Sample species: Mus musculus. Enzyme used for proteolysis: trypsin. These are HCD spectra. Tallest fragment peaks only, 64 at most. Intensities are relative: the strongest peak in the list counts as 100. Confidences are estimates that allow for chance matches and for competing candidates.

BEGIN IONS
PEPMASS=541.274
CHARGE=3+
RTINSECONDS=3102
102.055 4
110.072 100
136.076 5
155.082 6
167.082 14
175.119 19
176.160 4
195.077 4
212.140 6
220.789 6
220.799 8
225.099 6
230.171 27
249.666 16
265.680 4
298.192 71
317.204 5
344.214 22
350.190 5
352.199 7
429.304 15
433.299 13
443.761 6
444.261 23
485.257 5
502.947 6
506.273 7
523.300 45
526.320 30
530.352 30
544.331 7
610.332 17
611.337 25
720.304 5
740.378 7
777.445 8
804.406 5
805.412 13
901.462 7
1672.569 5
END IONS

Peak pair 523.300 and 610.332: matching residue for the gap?
The observed gap, 87.032, agrees with the residue mass of serine (S), 87.032.

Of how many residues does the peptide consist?
The peptide is 14 residues long.

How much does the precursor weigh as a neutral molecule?
1620.800 Da, obtained as 3 × (m/z − 1.00728).

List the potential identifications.
[TMT6plex]-GGLS[Phospho]PPGHSPGPPR (0.99)

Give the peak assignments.
immonium H 110.07
y5 523.30
b4-H3PO4 526.32
cleaved tag 230.17
b2 344.21
y1 175.12
y6 610.33
a3 429.30
b7-H3PO4 777.45
y9 901.46
y5-NH3 506.27
y3-NH3 352.20
internal-HS 225.10
internal-PG 155.08
y8 804.41

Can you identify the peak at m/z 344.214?
The peak at m/z 344.214 is assigned to b2, which represents the first 2 residues (GG), charge 1+.

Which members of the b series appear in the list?
b2.

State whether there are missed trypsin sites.
No.

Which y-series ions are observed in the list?
y1, y5, y6, y8 and y9.